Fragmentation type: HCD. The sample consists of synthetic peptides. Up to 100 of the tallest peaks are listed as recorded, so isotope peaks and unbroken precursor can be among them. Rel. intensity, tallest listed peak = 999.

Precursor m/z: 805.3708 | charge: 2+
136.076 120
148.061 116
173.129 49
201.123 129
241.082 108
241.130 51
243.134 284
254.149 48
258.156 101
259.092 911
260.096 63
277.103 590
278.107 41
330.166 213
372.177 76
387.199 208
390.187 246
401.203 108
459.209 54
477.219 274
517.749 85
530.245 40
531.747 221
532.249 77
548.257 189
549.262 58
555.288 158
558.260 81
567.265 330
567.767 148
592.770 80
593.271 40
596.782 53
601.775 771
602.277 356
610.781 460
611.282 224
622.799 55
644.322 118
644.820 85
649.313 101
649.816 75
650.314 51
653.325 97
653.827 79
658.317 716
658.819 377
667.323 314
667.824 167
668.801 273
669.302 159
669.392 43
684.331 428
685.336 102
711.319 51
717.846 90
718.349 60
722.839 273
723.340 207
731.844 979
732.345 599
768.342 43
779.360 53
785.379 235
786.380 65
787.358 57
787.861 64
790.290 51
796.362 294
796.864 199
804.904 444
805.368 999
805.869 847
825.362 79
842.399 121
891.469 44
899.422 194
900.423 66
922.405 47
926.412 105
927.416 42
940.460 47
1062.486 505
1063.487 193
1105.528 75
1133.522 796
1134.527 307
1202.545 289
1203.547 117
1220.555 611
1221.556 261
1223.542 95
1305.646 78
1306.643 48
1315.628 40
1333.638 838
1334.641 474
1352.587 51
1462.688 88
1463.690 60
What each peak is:
805.368 precursor++
731.844 b14++
259.092 y2-H2O
805.869 precursor++ isotope
1333.638 b13
1133.522 b11
601.775 b12-H2O++
658.317 b13-H2O++
1220.555 b12
732.345 b14++ isotope
277.103 y2
1062.486 b10
1334.641 b13 isotope
610.781 b12++
684.331 b6
658.819 b13-H2O++ isotope
602.277 b12-H2O++ isotope
567.265 b11++
667.323 b13++
1134.527 b11 isotope
796.362 precursor-H2O++
1202.545 b12-H2O
243.134 int LE
477.219 y4
722.839 b14-H2O++
1221.556 b12 isotope
390.187 y3
785.379 b7
611.282 b12++ isotope
531.747 b10++
330.166 int SLE
387.199 b3
723.340 b14-H2O++ isotope
796.864 precursor-H2O++ isotope
899.422 b9
1063.487 b10 isotope
548.257 y5
667.824 b13++ isotope
555.288 b5
567.767 b11++ isotope
201.123 int SL
842.399 b8
136.076 immonium Y
1203.547 b12-H2O isotope
148.061 y1
401.203 int ASLE
926.412 y9
685.336 b6 isotope
258.156 b2
1223.542 y12
1462.688 b14
558.260 b11-H2O++
825.362 y8
1305.646 a13
532.249 b10++ isotope
372.177 y3-H2O
1105.528 a11
900.423 b9 isotope
786.380 b7 isotope
260.096 y2-H2O isotope
1463.690 b14 isotope
549.262 y5 isotope
459.209 y4-H2O
711.319 y6
241.130 b2-NH3
1352.587 y13
173.129 int SL-CO
1306.643 a13 isotope
768.342 y7
927.416 y9 isotope
278.107 y2 isotope
530.245 y5-H2O
1315.628 b13-H2O
Match: TREPAETGGYASLEE
Certainty: 99%
Also possible: nothing close
Mods: none
Formula: C67H104N18O28
Mass error: +0.2 ppm
Backbone bonds with an ion: 12 of 14
Observed mass: 1608.727 Da
Order taken from the database: T1-R2, P4-A5